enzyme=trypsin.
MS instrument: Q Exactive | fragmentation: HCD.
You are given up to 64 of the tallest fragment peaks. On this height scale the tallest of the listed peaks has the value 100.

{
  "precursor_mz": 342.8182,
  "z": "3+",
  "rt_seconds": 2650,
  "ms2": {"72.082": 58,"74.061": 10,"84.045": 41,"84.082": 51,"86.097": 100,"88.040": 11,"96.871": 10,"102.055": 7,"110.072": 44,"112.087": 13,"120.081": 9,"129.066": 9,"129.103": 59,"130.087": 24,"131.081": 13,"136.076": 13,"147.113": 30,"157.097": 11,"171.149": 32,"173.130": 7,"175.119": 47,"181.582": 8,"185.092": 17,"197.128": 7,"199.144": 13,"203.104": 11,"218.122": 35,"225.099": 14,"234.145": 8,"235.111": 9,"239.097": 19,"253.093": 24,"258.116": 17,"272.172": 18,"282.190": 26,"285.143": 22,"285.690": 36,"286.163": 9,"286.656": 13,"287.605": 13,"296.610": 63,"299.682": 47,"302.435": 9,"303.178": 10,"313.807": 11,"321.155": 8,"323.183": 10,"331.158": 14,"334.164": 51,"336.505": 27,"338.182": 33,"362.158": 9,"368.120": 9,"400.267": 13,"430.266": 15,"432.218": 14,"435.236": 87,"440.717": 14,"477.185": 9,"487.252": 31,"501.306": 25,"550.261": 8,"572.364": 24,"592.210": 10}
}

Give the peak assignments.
[(175.119, "y1+ +R"), (338.182, "y2+ +Y"), (435.236, "y3+ +P"), (218.122, "y3++"), (550.261, "y4+ +D"), (313.807, "y7+++ +HHD"), (225.099, "b2+ +SH"), (362.158, "b3+ +H"), (181.582, "b3++"), (477.185, "b4+ +D"), (239.097, "b4++"), (592.210, "b5+ +D"), (296.610, "b5++"), (321.155, "y2-NH3+"), (287.605, "b5-H2O++"), (334.164, "a3+"), (368.120, "int(HDD)"), (88.040, "immonium D"), (110.072, "immonium H"), (112.087, "immonium R-NH3"), (136.076, "immonium Y")]

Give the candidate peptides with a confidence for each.
SHHDDPYR
P(correct): 99%